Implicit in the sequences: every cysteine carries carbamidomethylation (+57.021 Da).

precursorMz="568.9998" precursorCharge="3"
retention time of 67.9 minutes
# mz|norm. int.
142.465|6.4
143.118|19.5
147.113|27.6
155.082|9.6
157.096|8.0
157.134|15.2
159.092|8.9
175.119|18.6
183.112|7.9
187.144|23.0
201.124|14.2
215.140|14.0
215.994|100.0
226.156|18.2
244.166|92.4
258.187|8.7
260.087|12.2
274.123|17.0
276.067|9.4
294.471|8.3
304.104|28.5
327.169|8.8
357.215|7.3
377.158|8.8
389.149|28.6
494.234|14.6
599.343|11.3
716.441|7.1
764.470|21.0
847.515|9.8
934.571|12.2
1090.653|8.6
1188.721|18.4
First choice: LCDLLGVPRPQLVPK
Probability: 0.90
Other contenders: none found
Calculated monoisotopic mass: 1703.9756 Da
Precursor mass error: +1.1 ppm
Share of listed intensity explained: 33%
Cleavages seen: 5 of 14
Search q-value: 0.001
Source protein: Tubulin-specific chaperone D (TBCD, Q28205)
Organism: Bos taurus
Measured neutral mass: 1703.978 Da
Residues the ladder does not order: L1-C2, L4-V7, P8-V13
Interpreted peaks: y1+ 147.113, y2-H2O+ 226.156, y2+ 244.166, b2+ 274.123, b3+ 389.149, y13++ 716.441, y8+ 934.571

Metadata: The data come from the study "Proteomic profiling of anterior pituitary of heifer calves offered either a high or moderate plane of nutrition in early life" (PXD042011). Sample origin: Bos taurus. Sample conditions: material: anterior pituitary; time: 21 weeks of age. Protease used: trypsin. Acquisition: HCD on Q Exactive HF.